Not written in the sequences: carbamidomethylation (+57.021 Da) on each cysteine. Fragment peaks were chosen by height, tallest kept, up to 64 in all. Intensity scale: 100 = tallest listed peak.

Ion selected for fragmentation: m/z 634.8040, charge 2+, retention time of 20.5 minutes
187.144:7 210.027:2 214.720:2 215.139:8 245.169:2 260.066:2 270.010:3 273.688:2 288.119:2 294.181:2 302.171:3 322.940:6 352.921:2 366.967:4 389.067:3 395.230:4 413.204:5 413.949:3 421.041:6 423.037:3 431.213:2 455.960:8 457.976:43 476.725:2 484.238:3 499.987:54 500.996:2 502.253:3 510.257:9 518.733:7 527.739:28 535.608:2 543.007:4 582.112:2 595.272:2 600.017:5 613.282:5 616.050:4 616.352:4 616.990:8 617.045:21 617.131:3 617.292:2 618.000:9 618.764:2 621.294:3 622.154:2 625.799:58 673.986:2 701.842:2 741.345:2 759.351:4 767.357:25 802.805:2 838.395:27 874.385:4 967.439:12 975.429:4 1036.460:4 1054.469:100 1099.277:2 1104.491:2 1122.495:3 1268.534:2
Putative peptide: TLSEAEQDTFK
P(correct): 99%
Mods: none
Error: +0.2 ppm
Matched intensity: 60%
Bonds covered: 8 of 10
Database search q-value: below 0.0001
Measured neutral mass: 1267.593 Da
Order not shown by the fragments: T1-L2, E6-Q7
Labelled peaks: 1054.469 is y(9), 625.799 is precursor-18(2+), 527.739 is y(9)(2+), 838.395 is y(7), 767.357 is y(6), 967.439 is y(8), 510.257 is y(4), 215.139 is b(2), 187.144 is a(2), 518.733 is y(9)-18(2+), 413.204 is b(4)-18, 613.282 is b(6)-18, 395.230 is y(3), 1036.460 is y(9)-18, 874.385 is b(8), 759.351 is b(7), 975.429 is b(9), 484.238 is b(5)-18, 302.171 is b(3), 621.294 is y(5)-17, 1122.495 is b(10), 502.253 is b(5), 431.213 is b(4), 741.345 is b(7)-18, 294.181 is y(2), 1104.491 is b(10)-18, 288.119 is internal SEA

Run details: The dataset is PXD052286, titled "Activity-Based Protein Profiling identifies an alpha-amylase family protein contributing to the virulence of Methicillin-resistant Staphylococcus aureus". Source organism: Staphylococcus aureus. The sample: strain: USA300 JE2; material: cells; medium: tryptic soy agar with 100 mM MgCl2; time: 24 h growth; extract: streptavidin enrichment of probe-labelled proteins. Enzyme: trypsin. Spectra were acquired by CID fragmentation; the instrument was LTQ Orbitrap.